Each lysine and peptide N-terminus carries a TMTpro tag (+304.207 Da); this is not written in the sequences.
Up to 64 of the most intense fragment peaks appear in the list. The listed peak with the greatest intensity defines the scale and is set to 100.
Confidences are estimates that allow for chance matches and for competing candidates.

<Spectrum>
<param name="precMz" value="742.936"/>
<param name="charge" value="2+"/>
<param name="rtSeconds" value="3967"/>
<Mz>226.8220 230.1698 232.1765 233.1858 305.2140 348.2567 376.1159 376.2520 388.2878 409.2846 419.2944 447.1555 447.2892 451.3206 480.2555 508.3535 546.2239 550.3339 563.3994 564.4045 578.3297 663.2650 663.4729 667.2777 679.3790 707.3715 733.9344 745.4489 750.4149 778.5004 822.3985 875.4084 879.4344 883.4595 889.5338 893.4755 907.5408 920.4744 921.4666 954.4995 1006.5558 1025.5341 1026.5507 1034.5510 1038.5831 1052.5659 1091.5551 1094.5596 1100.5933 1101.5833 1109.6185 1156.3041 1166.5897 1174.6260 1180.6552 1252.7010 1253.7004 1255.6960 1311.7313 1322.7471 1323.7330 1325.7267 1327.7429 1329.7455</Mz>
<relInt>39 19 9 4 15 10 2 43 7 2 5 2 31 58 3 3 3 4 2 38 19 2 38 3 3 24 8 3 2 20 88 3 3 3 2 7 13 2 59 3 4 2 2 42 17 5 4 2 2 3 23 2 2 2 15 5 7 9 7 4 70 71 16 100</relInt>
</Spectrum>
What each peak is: 822.3985 -> b5, 921.4666 -> b6, 451.3206 -> y1, 376.2520 -> b1, 1034.5510 -> b7, 564.4045 -> y2, 663.4729 -> y3, 447.2892 -> b2, 707.3715 -> b4, 1109.6185 -> y7, 778.5004 -> y4, 578.3297 -> b3, 1038.5831 -> y6, 305.2140 -> cleaved tag, 907.5408 -> y5, 348.2567 -> a1, 733.9344 -> precursor-H2O++, 893.4755 -> a6, 419.2944 -> a2, 1006.5558 -> a7, 550.3339 -> a3, 679.3790 -> a4, 376.1159 -> int(MED), 889.5338 -> y5-H2O, 447.1555 -> int(AMED)
Candidates, best first:
  AAMEDVLK	confident, 99%
Molecular formula: C53[13C]14H115N11[15N]4O19S
Monoisotopic mass: 1483.8565 Da
Share of listed intensity explained: 57%
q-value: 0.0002
Observed mass: 1483.857 Da

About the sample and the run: Peptides were produced with trypsin as the protease. The peptides were measured on Orbitrap Fusion Lumos.